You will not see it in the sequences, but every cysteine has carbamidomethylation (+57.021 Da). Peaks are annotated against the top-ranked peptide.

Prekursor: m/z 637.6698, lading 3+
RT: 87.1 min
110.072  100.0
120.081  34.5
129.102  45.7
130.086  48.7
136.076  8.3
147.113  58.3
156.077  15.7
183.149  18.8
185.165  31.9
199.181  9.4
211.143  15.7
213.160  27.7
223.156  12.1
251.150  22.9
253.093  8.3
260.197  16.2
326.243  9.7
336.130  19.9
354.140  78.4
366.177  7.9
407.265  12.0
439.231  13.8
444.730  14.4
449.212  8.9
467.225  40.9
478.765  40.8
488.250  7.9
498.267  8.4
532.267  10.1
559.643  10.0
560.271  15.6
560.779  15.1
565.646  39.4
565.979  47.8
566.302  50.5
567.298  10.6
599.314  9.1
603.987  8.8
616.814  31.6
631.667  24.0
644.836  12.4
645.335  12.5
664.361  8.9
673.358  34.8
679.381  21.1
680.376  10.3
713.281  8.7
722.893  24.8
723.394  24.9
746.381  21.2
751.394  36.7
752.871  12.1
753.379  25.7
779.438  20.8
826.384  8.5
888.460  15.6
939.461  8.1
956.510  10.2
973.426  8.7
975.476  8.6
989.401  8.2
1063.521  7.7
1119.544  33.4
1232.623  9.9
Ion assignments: 147.113 [y1], 260.197 [y2], 407.265 [y3], 664.361 [y5], 751.394 [y6], 888.460 [y7], 444.730 [y7^2], 975.476 [y8], 488.250 [y8^2], 1119.544 [y10], 560.271 [y10^2], 1232.623 [y11], 616.814 [y11^2], 673.358 [y12^2], 722.893 [y13^2], 779.438 [y14^2], 565.646 [y15^3], 603.987 [y16^3], 354.140 [b3], 467.225 [b4], 566.302 [b5], 679.381 [b6], 752.871 [b14^2], 129.102 [y1-H2O], 130.086 [y1-NH3], 336.130 [b3-H2O], 449.212 [b4-H2O], 439.231 [a4], 631.667 [parent-H2O^3], 185.165 [LV-CO internal], 213.160 [LV internal], 223.156 [HL-CO internal], 251.150 [HL internal], 253.093 [DH internal], 326.243 [LVL internal], 366.177 [DHL internal], 110.072 [imm H], 120.081 [imm F], 565.979 [y15^3 13C], 723.394 [y13^2 13C]
Putative peptide: TDHLVLLGSSHSQEFLK
Est. probability: 99%
PTMs: none
Elemental formula: C85H135N23O27
Monoisotopic mass: 1909.9898 Da
Precursor mass error: -1.2 ppm
Organism: Homo sapiens
Neutral mass: 1909.988 Da

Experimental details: Sample organism: Homo sapiens. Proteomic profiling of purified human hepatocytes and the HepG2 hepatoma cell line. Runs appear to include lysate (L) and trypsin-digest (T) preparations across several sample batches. Conditions of this sample: method: Q Exactive, LC-MS/MS. Proteins were digested with trypsin. The experiment used HCD for fragmentation.